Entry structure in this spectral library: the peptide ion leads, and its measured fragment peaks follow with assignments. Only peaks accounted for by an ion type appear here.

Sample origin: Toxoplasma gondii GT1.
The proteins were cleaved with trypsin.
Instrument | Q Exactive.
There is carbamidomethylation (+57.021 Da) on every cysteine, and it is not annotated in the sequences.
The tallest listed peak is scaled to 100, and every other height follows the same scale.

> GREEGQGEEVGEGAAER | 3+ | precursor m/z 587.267
<peaks>
158.092	12 y(1)-NH3;
159.077	14 int(EG-CO);
175.119	41 y(1);
187.071	26 int(EG);
429.215	12 y(4)-NH3;
446.236	11 y(4);
503.256	40 y(5);
529.241	12 b(5);
632.297	18 y(6);
657.295	14 b(6);
689.322	100 y(7);
714.318	17 b(7);
788.383	23 y(8);
843.354	18 b(8);
917.429	13 y(9);
972.397	56 b(9)
</peaks>
P(correct): 0.99

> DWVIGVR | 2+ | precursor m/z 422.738
<peaks>
72.081	18 immonium V;
86.097	25 immonium L/I;
88.040	4 a(1);
129.103	5 int(GV-CO);
157.097	3 int(GV);
158.092	4 y(1)-NH3;
159.092	5 immonium W;
175.119	20 y(1);
270.181	4 int(VIG);
274.119	80 a(2);
274.187	3 y(2);
284.102	25 b(2)-H2O;
302.114	62 b(2);
314.182	9 y(3)-NH3;
331.209	34 y(3);
401.182	5 b(3);
427.267	6 y(4)-NH3;
444.293	81 y(4);
526.332	3 y(5)-NH3;
543.361	100 y(5)
</peaks>
P(correct): 0.99

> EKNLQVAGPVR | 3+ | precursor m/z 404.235
<peaks>
84.045	36 immonium E-H2O;
84.081	25 immonium K-NH3;
86.097	80 immonium L/I;
101.071	11 immonium Q;
102.055	11 a(1);
129.066	10 int(AG);
175.119	29 y(1);
186.124	19 y(3)^2;
240.134	11 b(2)-H2O;
371.240	20 y(3);
411.233	9 y(4)-NH3;
428.262	74 y(4);
467.262	16 b(4)-H2O;
484.288	15 int(KNLQ);
499.299	100 y(5);
595.320	14 b(5)-H2O;
598.369	32 y(6)
</peaks>
P(correct): 0.99

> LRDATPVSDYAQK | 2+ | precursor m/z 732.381
<peaks>
101.071	14 immonium Q;
129.102	43 y(1)-H2O;
130.087	17 y(1)-NH3;
136.076	42 immonium Y;
147.113	30 y(1);
253.166	9 b(2)-NH3;
257.162	19 y(2)-H2O;
258.145	40 y(2)-NH3;
275.171	19 y(2);
346.208	16 y(3);
385.220	8 b(3);
469.240	8 b(9)-H2O^2;
478.245	12 b(9)^2;
509.271	31 y(4);
557.305	24 b(5);
711.333	14 y(6);
723.372	9 p-H2O^2;
723.865	33 p-NH3^2;
753.427	17 b(7);
907.450	16 y(8);
955.484	100 b(9);
1118.545	22 b(10);
1161.593	20 a(11);
1189.587	45 b(11);
1317.647	26 b(12)
</peaks>
P(correct): 0.99

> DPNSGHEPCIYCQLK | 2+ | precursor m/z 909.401
<peaks>
129.102	23 y(1)-H2O;
130.086	7 y(1)-NH3;
147.113	15 y(1);
260.197	13 y(2);
493.213	10 int(PNSGH);
548.288	20 y(4);
580.244	9 a(6);
608.242	17 b(6);
622.256	31 int(PNSGHE);
709.286	9 a(7);
711.351	20 y(5);
719.271	8 b(7)-H2O;
737.284	40 b(7);
746.331	8 y(12)^2;
851.886	57 y(14)^2;
900.892	15 p-NH3^2;
1081.517	100 y(8);
1107.450	12 b(10);
1210.561	21 y(9)
</peaks>
P(correct): 0.99